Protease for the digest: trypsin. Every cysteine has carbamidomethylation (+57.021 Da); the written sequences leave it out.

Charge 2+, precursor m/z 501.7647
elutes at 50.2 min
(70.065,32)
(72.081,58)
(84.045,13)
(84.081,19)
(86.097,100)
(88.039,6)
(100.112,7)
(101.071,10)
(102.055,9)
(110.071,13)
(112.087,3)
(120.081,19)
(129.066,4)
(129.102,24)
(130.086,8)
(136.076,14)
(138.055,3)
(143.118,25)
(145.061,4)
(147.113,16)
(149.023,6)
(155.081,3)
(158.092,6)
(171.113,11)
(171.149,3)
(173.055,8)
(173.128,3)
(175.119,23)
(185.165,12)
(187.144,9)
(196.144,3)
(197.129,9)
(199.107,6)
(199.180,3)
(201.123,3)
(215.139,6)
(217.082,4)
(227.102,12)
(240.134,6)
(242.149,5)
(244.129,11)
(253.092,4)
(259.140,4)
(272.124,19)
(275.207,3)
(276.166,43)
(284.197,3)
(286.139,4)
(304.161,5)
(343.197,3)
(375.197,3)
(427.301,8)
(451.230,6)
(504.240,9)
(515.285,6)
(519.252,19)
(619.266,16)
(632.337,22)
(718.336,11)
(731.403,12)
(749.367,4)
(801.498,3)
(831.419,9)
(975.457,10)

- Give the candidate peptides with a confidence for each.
  N[+0.9840]GVVLGADTR - probable

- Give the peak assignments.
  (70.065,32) none
(72.081,58) immonium V
(84.045,13) none
(84.081,19) none
(86.097,100) immonium L/I
(88.039,6) a1+
(100.112,7) none
(101.071,10) int(GA-CO)
(102.055,9) none
(110.071,13) none
(112.087,3) immonium R-NH3
(120.081,19) none
(129.066,4) int(GA)
(129.102,24) none
(130.086,8) none
(136.076,14) none
(138.055,3) none
(143.118,25) none
(145.061,4) a2+
(147.113,16) none
(149.023,6) none
(155.081,3) none
(158.092,6) y1-NH3+
(171.113,11) none
(171.149,3) none
(173.055,8) b2+
(173.128,3) none
(175.119,23) y1+
(185.165,12) none
(187.144,9) none
(196.144,3) none
(197.129,9) none
(199.107,6) none
(199.180,3) none
(201.123,3) none
(215.139,6) none
(217.082,4) int(DT)
(227.102,12) none
(240.134,6) none
(242.149,5) int(LGA)
(244.129,11) a3+
(253.092,4) none
(259.140,4) y2-NH3+
(272.124,19) b3+
(275.207,3) none
(276.166,43) y2+
(284.197,3) none
(286.139,4) none
(304.161,5) none
(343.197,3) none
(375.197,3) none
(427.301,8) none
(451.230,6) none
(504.240,9) none
(515.285,6) none
(519.252,19) y5+
(619.266,16) none
(632.337,22) y6+
(718.336,11) none
(731.403,12) y7+
(749.367,4) none
(801.498,3) none
(831.419,9) none
(975.457,10) none
Apparently also in the isolation window: GILVDEAER (2+), giving b2+ = 171.11, b3+ = 284.20, y2+ = 304.16, y3+ = 375.20, y4+ = 504.24, y5+ = 619.27, y6+ = 718.34, y7+ = 831.42